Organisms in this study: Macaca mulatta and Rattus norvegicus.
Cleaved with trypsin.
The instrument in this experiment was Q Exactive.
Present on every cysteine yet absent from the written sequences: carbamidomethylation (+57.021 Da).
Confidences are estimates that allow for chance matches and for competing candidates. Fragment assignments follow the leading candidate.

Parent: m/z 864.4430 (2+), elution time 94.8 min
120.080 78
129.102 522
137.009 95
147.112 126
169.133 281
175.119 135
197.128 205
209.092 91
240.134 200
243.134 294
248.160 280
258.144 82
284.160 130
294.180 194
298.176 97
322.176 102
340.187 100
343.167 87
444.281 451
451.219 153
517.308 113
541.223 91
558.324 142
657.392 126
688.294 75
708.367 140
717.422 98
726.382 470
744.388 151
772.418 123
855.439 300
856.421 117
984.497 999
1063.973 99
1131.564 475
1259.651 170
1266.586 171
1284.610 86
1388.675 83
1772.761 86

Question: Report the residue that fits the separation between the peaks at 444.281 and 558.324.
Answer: The interval measures 114.043 and matches asparagine (N), residue mass 114.043.

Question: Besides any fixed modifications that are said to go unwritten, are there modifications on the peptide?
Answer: No reportable modification.

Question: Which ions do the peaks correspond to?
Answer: y1 +K 147.11 | y2 +T 248.16 | y4 +PV 444.28 | y5 +N 558.32 | y6 +V 657.39 | y7 +D 772.42 | y9 +PD 984.50 | y10 +F 1131.56 | y11 +K 1259.65 | b3 +EPL 340.19 | b6 +EKF 744.39 | b11 1284.61 | y1-H2O 129.10 | b2-H2O 209.09 | b3-H2O 322.18 | b4-H2O 451.22 | b6-H2O 726.38 | b11-H2O 1266.59 | precursor-H2O^2+ 855.44 | int(PV-CO) 169.13 | int(PV) 197.13 | int(EK-H2O) 240.13 | int(LE) 243.13 | int(EK) 258.14 | int(PVT) 298.18 | int(PDDVN) 541.22 | F immonium 120.08

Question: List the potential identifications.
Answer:
* EPLEKFPDDVNPVTK [0.99]

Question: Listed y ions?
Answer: y1, y2, y4, y5, y6, y7, y9, y10 and y11.

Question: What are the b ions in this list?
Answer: b3, b6 and b11.

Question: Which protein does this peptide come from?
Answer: Succinate dehydrogenase assembly factor 4, mitochondrial (SDHAF4, F7F317, Macaca mulatta), residues 69 to 83.

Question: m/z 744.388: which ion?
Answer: Ion: b6. m/z: 744.388. Corresponds to the first 6 residues (EPLEKF), charge 1+.